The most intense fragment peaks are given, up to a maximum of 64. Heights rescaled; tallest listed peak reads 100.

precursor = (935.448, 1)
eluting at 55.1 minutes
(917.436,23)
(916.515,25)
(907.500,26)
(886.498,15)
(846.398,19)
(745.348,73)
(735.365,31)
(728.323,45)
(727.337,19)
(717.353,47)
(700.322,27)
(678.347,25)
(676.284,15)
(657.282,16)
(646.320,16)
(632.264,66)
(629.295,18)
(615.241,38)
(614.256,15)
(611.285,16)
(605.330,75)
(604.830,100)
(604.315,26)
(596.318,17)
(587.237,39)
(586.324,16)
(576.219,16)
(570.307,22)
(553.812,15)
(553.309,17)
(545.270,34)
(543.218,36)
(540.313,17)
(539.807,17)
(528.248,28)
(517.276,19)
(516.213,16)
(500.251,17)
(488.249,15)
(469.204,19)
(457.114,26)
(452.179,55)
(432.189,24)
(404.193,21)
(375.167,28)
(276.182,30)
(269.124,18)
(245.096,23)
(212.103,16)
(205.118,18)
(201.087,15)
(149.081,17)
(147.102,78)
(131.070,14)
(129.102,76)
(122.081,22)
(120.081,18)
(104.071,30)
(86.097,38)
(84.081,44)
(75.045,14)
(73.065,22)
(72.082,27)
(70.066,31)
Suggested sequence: AEGPNYLTA (confidence 99%)
Bonds covered: 6 of 8
Protein match: Zinc finger HIT domain-containing protein 1 (ZNHIT1, O43257)
Residues: 96-104
Neutral mass: 934.441 Da
Identified fragments: imm(P) at 70.066 | imm(L/I) at 86.097 | b2 at 201.087 | int(GPN) at 269.124 | int(PNY) at 375.167 | int(GPNY) at 432.189 | b5-NH3 at 452.179 | b5 at 469.204 | int(PNYL) at 488.249 | b6-H2O at 614.256 | b6-NH3 at 615.241 | b6 at 632.264 | y6 at 678.347 | y7-H2O at 717.353 | b7-H2O at 727.337 | b7-NH3 at 728.323 | y7 at 735.365 | b7 at 745.348 | b8 at 846.398 | p-H2O at 917.436

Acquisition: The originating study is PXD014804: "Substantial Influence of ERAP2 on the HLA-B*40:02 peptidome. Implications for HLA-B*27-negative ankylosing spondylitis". Derived from Homo sapiens. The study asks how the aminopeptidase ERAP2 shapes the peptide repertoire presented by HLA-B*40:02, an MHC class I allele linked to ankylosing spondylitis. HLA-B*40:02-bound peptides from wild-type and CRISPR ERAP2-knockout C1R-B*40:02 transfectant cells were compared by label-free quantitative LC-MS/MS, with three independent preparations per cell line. The peptides were analyzed without enzymatic digestion. The peptide ions were fragmented by HCD; the mass spectrometer was Q Exactive.